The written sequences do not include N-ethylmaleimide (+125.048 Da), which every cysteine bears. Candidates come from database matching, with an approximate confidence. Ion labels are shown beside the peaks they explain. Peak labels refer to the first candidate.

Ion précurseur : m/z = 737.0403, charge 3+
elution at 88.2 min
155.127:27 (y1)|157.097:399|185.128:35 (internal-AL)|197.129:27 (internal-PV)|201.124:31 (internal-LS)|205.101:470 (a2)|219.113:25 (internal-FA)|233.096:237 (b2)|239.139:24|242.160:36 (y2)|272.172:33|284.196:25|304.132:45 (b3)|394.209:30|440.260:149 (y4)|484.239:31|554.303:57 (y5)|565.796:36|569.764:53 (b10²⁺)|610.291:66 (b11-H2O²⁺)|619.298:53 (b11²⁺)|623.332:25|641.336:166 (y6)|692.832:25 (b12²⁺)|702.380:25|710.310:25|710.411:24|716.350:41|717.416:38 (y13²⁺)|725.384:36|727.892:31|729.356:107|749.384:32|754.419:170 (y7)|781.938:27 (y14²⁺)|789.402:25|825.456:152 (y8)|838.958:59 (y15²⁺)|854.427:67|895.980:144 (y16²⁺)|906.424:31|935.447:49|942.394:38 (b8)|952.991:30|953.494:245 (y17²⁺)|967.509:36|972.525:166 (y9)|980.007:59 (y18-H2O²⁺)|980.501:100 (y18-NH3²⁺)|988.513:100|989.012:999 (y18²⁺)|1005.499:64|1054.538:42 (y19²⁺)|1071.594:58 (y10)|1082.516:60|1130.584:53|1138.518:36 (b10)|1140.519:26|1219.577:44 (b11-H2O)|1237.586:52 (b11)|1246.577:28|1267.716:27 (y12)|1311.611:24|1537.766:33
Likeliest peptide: TMADNNER[Label:13C(6)15N(4)]PVVFALSNPTSK[Label:13C(6)15N(2)] (secure, 99%)
Elemental formula: C81[13C]12H151N21[15N]6O32S
Calculated monoisotopic mass: 2208.0964 Da
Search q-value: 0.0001
Protein: Malic enzyme (Men-b, E1JIZ4)
Position in protein: 433-452

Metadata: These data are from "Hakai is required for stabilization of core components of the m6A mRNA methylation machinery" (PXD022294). Organism of origin: Drosophila melanogaster. Conditions of this sample: strain: S2R+; material: cells; silac mix: Hakai knockdown (heavy) vs lacZ control knockdown (light), forward. Peptides were produced with trypsin as the protease. Instrument and fragmentation method: Q Exactive Plus, HCD.